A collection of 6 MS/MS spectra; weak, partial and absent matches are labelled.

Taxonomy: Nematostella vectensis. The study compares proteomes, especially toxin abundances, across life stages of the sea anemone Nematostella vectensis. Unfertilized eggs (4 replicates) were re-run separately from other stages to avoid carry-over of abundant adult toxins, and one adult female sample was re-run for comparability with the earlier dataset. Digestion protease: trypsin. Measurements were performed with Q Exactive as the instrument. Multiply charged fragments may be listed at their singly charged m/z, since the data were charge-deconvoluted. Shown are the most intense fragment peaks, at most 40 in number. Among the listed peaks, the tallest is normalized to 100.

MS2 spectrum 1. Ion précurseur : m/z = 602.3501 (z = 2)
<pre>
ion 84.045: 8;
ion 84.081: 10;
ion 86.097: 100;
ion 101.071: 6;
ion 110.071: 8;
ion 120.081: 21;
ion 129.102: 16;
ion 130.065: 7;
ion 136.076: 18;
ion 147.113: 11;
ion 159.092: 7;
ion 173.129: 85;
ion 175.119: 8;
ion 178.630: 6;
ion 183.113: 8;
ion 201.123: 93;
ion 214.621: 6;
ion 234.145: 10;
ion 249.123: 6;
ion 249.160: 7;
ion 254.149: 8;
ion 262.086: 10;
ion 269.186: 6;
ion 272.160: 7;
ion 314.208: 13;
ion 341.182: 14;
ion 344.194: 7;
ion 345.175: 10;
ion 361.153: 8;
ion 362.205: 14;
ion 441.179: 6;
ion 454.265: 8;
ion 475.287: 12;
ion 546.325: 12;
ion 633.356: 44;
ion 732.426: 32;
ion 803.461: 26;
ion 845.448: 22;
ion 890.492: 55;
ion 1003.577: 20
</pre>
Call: SLLSAVSAIQSK (prob. 0.99)
Cleavages seen: 10 of 11 | Species: Nematostella vectensis
Fragment assignments: {"84.045": "Q-NH3 immonium", "84.081": "K-NH3 immonium", "86.097": "L/I immonium", "101.071": "Q immonium", "129.102": "y1-H2O", "147.113": "y1", "173.129": "a2", "183.113": "b2-H2O", "201.123": "b2", "234.145": "y2", "254.149": "internal LSA-H2O", "272.160": "internal LSA", "314.208": "b3", "344.194": "y3-H2O", "345.175": "y3-NH3", "362.205": "y3", "454.265": "b5-H2O", "475.287": "y4", "546.325": "y5", "633.356": "y6", "732.426": "y7", "803.461": "y8", "890.492": "y9", "1003.577": "y10"}

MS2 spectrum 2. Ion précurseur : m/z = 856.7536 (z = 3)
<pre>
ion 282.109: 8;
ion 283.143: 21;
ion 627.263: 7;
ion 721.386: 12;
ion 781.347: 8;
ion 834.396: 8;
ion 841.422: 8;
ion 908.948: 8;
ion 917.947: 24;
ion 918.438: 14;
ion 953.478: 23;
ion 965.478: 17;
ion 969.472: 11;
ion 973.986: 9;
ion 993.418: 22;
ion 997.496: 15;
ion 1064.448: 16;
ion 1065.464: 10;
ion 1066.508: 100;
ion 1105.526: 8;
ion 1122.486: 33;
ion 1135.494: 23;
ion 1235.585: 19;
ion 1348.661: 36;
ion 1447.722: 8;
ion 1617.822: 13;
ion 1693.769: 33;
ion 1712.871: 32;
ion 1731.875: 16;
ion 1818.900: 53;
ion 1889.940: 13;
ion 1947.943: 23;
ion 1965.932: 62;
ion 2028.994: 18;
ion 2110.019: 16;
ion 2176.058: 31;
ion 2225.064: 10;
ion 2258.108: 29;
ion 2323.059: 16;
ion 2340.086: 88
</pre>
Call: YFTQGNSFNKLDSLTMFEGQLK (prob. 0.60)
Fragment assignments: {"283.143": "a2", "721.386": "y6", "953.478": "y8", "2028.994": "y18", "2258.108": "y20"}

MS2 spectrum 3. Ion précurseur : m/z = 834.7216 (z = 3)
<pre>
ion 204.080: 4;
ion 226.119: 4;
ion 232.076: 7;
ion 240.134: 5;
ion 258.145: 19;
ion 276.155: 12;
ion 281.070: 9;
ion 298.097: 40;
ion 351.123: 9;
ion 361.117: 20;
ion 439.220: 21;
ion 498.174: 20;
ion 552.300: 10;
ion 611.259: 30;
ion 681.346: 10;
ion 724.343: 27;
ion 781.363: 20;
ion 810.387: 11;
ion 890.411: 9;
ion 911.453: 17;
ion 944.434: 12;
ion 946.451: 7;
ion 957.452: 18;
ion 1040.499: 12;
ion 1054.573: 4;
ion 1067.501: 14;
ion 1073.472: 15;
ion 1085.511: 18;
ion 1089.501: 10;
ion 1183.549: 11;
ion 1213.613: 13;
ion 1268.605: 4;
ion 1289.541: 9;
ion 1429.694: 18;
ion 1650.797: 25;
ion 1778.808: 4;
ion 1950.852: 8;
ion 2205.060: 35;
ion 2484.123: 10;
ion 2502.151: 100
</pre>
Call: HC(+57.02)AEILGYETDKQFEELYEK (prob. 0.99)
Cleavages seen: 16 of 19
Fragment assignments: {"204.080": "internal C(+57.02)A-CO", "232.076": "internal C(+57.02)A", "258.145": "y2-H2O", "276.155": "y2", "298.097": "b2", "351.123": "b3-H2O", "361.117": "internal C(+57.02)AE", "439.220": "y3", "498.174": "b4", "552.300": "y4", "611.259": "b5", "681.346": "y5", "724.343": "b6", "781.363": "b7", "810.387": "y6", "944.434": "b8", "946.451": "y15 2+", "957.452": "y7", "1067.501": "y17 2+", "1073.472": "b9", "1085.511": "y8", "1213.613": "y9", "1289.541": "b11", "1429.694": "y11", "1778.808": "y14", "1950.852": "b16", "2205.060": "y18", "2502.151": "parent"}

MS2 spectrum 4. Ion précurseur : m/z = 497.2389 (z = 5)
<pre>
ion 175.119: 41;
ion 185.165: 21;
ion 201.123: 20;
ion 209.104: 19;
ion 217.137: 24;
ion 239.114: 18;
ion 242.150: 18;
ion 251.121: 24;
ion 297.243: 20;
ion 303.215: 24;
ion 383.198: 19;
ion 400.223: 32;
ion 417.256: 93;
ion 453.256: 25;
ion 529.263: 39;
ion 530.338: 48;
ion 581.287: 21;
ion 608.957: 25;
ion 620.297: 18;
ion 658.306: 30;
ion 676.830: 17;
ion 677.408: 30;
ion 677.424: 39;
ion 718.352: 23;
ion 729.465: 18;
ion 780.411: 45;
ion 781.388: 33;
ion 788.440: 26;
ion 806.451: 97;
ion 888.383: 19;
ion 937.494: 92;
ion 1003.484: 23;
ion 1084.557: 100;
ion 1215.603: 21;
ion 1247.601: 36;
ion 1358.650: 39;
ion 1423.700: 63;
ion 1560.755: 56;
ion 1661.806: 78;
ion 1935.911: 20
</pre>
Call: KAAEEEYTHAHMFMEFLNKR (prob. 0.99)
Cleavages seen: 16 of 19 | Species: Nematostella vectensis
Fragment assignments: {"175.119": "y1", "209.104": "internal HA", "239.114": "internal TH", "303.215": "y2", "383.198": "b4-NH3", "400.223": "b4", "417.256": "y3", "529.263": "b5", "530.338": "y4", "608.957": "y14 3+", "658.306": "b6", "676.830": "y10 2+", "677.408": "y5", "788.440": "y6-H2O", "806.451": "y6", "937.494": "y7", "1084.557": "y8", "1215.603": "y9", "1423.700": "y11", "1560.755": "y12", "1661.806": "y13", "1935.911": "y15-H2O"}

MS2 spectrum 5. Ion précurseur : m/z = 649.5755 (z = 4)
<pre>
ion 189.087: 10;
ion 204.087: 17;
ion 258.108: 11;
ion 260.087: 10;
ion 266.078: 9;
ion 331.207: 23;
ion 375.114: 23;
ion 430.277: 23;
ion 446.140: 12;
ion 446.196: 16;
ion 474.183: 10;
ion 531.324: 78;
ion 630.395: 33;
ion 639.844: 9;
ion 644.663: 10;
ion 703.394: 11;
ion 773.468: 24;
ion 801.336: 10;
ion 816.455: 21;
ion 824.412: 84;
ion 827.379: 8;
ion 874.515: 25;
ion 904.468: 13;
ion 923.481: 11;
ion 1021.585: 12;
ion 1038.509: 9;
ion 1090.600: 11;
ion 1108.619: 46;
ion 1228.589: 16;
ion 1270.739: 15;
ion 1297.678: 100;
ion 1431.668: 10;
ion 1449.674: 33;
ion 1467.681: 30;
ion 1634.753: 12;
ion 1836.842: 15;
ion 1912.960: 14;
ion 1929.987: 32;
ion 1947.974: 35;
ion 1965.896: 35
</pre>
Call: IQHGIEEYAHTTSPSQGEVTVVGR (prob. 0.90)
Cleavages seen: 7 of 23 | Species: Nematostella vectensis
Fragment assignments: {"331.207": "y3", "430.277": "y4", "531.324": "y5", "630.395": "y6", "816.455": "y8", "1449.674": "b13-H2O", "1467.681": "b13", "1634.753": "b15-NH3", "1836.842": "b17", "1965.896": "b18"}

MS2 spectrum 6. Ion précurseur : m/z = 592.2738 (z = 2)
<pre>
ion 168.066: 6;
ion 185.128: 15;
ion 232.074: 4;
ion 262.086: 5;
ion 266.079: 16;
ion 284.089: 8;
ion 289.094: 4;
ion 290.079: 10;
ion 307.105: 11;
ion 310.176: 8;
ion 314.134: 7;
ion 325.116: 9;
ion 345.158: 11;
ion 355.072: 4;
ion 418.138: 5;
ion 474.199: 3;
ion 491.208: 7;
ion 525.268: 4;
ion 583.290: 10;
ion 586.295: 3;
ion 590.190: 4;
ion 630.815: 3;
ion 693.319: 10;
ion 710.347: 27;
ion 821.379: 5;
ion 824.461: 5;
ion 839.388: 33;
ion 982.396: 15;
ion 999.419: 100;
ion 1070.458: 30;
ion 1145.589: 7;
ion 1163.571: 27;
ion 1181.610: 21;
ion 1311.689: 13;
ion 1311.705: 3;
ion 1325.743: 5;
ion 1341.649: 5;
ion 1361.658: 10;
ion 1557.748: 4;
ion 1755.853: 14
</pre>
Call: LAC(+57.02)EQGSQYK (prob. 0.99)
Cleavages seen: 6 of 9 | Species: Nematostella vectensis
Fragment assignments: {"185.128": "b2", "232.074": "internal AC(+57.02)", "262.086": "internal C(+57.02)E-CO", "290.079": "internal C(+57.02)E", "310.176": "y2", "345.158": "b3", "418.138": "internal C(+57.02)EQ", "474.199": "b4", "491.208": "y8-H2O 2+", "525.268": "y4", "693.319": "y6-NH3", "710.347": "y6", "821.379": "y7-H2O", "839.388": "y7", "982.396": "y8-NH3", "999.419": "y8", "1070.458": "y9"}